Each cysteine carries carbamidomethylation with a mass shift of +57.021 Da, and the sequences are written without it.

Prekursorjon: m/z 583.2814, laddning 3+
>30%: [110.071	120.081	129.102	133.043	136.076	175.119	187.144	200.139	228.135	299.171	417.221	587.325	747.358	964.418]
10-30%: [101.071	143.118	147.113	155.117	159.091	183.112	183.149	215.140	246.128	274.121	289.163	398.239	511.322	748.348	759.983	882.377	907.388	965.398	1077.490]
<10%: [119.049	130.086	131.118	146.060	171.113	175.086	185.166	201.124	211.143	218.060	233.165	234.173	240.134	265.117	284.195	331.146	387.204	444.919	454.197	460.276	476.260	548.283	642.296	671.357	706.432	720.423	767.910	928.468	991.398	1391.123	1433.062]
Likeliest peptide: NLAVLCLGCCGLQNR
Match confidence: 99%
Modifications: only the fixed ones
Calculated monoisotopic mass: 1746.8328 Da
Error: -5.9 ppm
Intensity explained: 46%
Cleavages seen: 12 of 14
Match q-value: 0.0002
Source protein: Non-SMC condensin I complex, subunit G (Ncapg, E9PWG6)
Residues: 600-614
Taxon: Mus musculus
Measured neutral mass: 1746.822 Da
Residues whose order the peaks leave open: N1-L2, G11-L12
Assigned peaks: 101.071 is Q immonium; 133.043 is C(cam) immonium; 175.119 is y(1); 200.139 is a(2); 228.135 is b(2); 284.195 is int(LAV); 289.163 is y(2); 299.171 is b(3); 331.146 is int(CLG); 387.204 is int(LCL); 398.239 is b(4); 417.221 is y(3); 454.197 is y(7)++; 511.322 is b(5); 587.325 is y(5); 671.357 is b(6); 747.358 is y(6); 907.388 is y(7); 964.418 is y(8); 1077.490 is y(9)

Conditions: Sample source (organism): Mus musculus. Recorded for this sample: strain: E14 embryonic stem cells; material: nuclear extract; genotype: endogenous N-terminal FLAG-HA-tagged Kat6b; treatment: FLAG affinity purification, bait KAT6B; extract: anti-FLAG pull-down eluate, in-gel trypsin digest. Enzyme used for proteolysis: trypsin. Acquired on Orbitrap Fusion Lumos with HCD.